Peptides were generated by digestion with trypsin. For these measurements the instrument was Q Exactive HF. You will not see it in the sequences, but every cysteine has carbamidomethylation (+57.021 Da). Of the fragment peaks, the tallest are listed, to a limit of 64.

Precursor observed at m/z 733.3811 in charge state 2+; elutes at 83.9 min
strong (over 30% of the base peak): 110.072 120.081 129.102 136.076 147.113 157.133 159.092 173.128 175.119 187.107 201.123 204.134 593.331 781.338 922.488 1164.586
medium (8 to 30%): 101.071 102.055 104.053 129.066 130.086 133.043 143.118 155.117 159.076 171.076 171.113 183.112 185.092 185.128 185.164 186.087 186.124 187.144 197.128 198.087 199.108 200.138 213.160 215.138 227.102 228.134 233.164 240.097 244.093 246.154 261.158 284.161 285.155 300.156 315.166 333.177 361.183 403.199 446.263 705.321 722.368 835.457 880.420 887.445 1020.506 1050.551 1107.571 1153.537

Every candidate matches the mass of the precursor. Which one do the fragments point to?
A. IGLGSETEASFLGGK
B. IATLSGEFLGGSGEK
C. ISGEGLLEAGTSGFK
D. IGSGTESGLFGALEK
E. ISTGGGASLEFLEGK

Candidate E. Ion types: b and y; matched: 4 for A, 3 for B, 2 for C, 4 for D and 13 for E.

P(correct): 0.99
Ions assigned: 102.055 Imm-E | 120.081 Imm-F | 129.102 y1-H2O+ | 130.086 y1-NH3+ | 147.113 y1+ | 173.128 a2+ | 183.112 b2-H2O+ | 186.087 int. GGA | 186.124 y2-H2O+ | 187.107 y2-NH3+ | 201.123 b2+ | 204.134 y2+ | 284.161 b3-H2O+ | 300.156 int. LEG | 315.166 y3-H2O+ | 333.177 y3+ | 446.263 y4+ | 593.331 y5+ | 722.368 y6+ | 835.457 y7+ | 922.488 y8+ | 1020.506 b11+ | 1050.551 y10+ | 1107.571 y11+ | 1164.586 y12+